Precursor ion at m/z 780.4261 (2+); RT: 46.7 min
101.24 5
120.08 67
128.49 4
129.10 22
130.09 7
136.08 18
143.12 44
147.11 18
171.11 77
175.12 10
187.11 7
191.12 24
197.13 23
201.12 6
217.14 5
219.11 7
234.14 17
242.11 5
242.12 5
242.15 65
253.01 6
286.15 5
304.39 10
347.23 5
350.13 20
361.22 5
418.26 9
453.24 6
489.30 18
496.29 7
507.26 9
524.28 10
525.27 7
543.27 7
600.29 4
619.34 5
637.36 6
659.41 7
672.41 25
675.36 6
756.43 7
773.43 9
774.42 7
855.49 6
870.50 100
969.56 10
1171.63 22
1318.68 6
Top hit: GLAFSDVPNGLAALSK
Probability: 0.99
Mods: none
Chemical formula: C70H114N18O22
Mass error: +1.4 ppm
Explained intensity: 75%
Bonds covered: 11 of 15
Measured neutral mass: 1558.838 Da
Specificity: one end was not made by the enzyme
Marked peaks:
147.11: y1
234.14: y2
347.23: y3
418.26: y4
489.30: y5
659.41: y7
870.50: y9
969.56: y10
1171.63: y12
171.11: b2
242.15: b3
129.10: y1-H2O
130.09: y1-NH3
143.12: a2
191.12: internal-AF-CO
197.13: internal-VP
201.12: internal-LS
219.11: internal-AF
350.13: internal-FSD
453.24: internal-PNGLA
524.28: internal-PNGLAA
120.08: imm. F

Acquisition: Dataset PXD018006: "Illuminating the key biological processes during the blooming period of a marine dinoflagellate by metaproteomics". The sample comes from Prorocentrum donghaiense. Sample details: material: cells (field phytoplankton); setting: coastal sea, dinoflagellate bloom area; extract: tryptic peptides, high-pH reversed-phase fraction. Proteins were digested with trypsin. Instrument: Q Exactive HF; fragmentation: HCD.